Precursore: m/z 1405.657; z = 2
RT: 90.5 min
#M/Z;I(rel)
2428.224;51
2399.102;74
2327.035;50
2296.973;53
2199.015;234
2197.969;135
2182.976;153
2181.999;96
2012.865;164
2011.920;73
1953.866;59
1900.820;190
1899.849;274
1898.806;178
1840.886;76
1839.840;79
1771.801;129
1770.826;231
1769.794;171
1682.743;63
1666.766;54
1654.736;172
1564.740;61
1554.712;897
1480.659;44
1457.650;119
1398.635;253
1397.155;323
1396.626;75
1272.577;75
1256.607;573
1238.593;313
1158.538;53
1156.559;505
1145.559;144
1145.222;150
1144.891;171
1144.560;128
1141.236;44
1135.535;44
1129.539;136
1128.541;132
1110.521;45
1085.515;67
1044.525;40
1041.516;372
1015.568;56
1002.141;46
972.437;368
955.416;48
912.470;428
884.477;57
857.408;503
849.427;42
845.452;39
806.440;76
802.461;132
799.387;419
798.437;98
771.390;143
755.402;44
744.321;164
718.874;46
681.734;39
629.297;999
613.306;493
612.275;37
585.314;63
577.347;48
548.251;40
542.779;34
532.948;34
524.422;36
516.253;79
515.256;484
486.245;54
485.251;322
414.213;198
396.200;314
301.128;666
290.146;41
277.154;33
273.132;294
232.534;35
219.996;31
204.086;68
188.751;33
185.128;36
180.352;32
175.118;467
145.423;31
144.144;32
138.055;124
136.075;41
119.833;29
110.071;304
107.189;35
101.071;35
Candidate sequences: {"HYLAQWIESQPWDAIDLDNPQDR": "99%"}
Monoisotopic mass: 2809.3096 Da
Cleavages seen: 19 of 22
Source protein: Signal transducer and activator of transcription 5A (STAT5A, P42229)
Location: 32-54
Protein's organism: Homo sapiens
Observed mass: 2809.299 Da
Order not shown by the fragments: H1-Y2, W12-D13, P20-Q21
Annotation: 175.12 y1; 290.15 y2; 515.26 y4; 629.30 y5; 744.32 y6; 857.41 y7; 972.44 y8; 1085.52 y9; 1156.56 y10; 1457.65 y12; 1554.71 y13; 1682.74 y14; 1769.79 y15; 2011.92 y17; 301.13 b2; 414.21 b3; 485.25 b4; 613.31 b5; 799.39 b6; 912.47 b7; 1041.52 b8; 1128.54 b9; 1256.61 b10; 1654.74 b13; 2182.00 b18; 612.28 y5-NH3; 955.42 y8-NH3; 396.20 b3-H2O; 1110.52 b9-H2O; 1238.59 b10-H2O; 273.13 a2; 585.31 a5; 771.39 a6; 884.48 a7; 1397.16 prec-NH3^2+; 185.13 internal-LA; 277.15 internal-YL; 101.07 imm(Q); 110.07 imm(H); 136.08 imm(Y); 1129.54 b9 13C

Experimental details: Sample species: Homo sapiens. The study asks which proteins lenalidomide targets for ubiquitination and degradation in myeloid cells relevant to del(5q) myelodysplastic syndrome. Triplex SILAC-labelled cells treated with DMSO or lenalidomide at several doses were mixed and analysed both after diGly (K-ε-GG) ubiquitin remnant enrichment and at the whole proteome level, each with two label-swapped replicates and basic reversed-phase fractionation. Conditions of this sample: extract: whole proteome; method: triplex SILAC (light/medium/heavy), basic reversed-phase fractionation, Q Exactive; silac mix: light lenalidomide 1 uM, medium lenalidomide 10 uM, heavy DMSO; fraction: 14. Digestion protease: trypsin. Fragmentation method: HCD.